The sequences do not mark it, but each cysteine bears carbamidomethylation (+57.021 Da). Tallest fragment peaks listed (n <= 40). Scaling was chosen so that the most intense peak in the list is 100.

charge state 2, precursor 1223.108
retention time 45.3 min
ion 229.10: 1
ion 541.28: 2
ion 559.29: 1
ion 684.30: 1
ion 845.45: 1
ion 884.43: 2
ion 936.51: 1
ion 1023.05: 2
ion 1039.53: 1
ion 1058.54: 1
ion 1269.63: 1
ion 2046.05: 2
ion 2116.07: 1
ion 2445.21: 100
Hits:
1. DNVAFHTVSFPATILGSEEPWK 60%
Labelled peaks: y4 at 559.29; y9 at 1058.54; y18 at 2046.05; b6 at 684.30; b8 at 884.43; y4-H2O at 541.28; precursor at 2445.21

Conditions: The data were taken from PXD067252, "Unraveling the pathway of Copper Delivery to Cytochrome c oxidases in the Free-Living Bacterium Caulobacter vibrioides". Derived from Caulobacter vibrioides NA1000. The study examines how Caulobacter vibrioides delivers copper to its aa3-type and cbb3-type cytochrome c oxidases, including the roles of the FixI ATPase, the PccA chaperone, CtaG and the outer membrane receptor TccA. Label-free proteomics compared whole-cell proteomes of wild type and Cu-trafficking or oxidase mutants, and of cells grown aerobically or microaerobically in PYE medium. Conditions of this sample: strain: NA1000; material: whole cells. Proteins were proteolysed with trypsin. Measured on timsTOF Pro.